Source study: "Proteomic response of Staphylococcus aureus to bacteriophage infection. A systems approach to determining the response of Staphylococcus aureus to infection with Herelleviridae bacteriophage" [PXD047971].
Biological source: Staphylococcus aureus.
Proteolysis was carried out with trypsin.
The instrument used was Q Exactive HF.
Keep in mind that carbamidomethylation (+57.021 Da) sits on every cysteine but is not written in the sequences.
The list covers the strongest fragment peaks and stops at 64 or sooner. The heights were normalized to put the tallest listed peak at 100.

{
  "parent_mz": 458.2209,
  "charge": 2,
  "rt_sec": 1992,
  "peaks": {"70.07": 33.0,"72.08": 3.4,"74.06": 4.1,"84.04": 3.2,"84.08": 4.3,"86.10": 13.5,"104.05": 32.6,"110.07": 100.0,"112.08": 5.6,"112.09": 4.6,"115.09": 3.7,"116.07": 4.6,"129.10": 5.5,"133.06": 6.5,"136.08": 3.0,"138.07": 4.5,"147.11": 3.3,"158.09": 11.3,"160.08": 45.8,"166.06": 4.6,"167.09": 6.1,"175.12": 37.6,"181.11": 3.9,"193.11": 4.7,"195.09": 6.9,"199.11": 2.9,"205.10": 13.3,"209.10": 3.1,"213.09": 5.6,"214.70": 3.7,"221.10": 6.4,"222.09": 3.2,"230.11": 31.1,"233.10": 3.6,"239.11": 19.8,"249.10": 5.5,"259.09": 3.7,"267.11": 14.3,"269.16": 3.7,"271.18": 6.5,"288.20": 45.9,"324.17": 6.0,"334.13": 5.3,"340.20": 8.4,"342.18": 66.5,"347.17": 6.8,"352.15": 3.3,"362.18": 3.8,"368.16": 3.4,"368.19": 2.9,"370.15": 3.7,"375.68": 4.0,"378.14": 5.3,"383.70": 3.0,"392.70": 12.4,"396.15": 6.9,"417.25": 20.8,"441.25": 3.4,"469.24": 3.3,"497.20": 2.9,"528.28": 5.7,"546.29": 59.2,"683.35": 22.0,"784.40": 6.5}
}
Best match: MTHEELR
Certainty: 99%
Mass error: -0.8 ppm
Intensity explained: 69%
Bond coverage: 6 of 6
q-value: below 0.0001
Measured neutral mass: 914.427 Da
Stretches of unproven order: none
Peak assignments:
* 74.06 = immonium T
* 84.04 = immonium E-H2O
* 86.10 = immonium L/I
* 104.05 = immonium M
* 110.07 = immonium H
* 112.09 = immonium R-NH3
* 158.09 = y1-NH3+
* 175.12 = y1+
* 205.10 = a2+
* 221.10 = int TH-H2O
* 233.10 = b2+
* 239.11 = int TH
* 249.10 = int HE-H2O
* 259.09 = int EE
* 267.11 = int HE
* 271.18 = y2-NH3+
* 288.20 = y2+
* 342.18 = y5++
* 352.15 = b3-H2O+
* 368.16 = int THE
* 370.15 = b3+
* 378.14 = int HEE-H2O
* 383.70 = y6-H2O++
* 392.70 = y6++
* 396.15 = int HEE
* 417.25 = y3+
* 497.20 = int THEE
* 528.28 = y4-H2O+
* 546.29 = y4+
* 683.35 = y5+
* 784.40 = y6+